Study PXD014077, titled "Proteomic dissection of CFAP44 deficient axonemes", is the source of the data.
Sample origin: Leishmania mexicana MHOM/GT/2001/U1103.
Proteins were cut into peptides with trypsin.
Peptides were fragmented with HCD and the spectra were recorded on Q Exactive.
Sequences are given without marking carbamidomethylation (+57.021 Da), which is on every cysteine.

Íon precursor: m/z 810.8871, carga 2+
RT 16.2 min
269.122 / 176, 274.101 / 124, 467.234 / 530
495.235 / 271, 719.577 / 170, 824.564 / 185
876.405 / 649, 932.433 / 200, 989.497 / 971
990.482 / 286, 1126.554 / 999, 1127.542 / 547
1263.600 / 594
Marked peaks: 269.122 is b3-18 | 495.235 is b5 | 876.405 is y6 | 989.497 is y7 | 1126.554 is y8 | 1263.600 is y9
Matches:
- GTQAHHICSYYKR: very likely
Elemental formula: C70H105N23O20S | Calculated mass: 1619.7627 Da | Precursor mass error: -1.9 ppm | Cleavages seen: 4 of 12 | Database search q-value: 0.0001 | Taxon: Leishmania mexicana | Order not fixed by the main ion series: G1-A4, C8-R13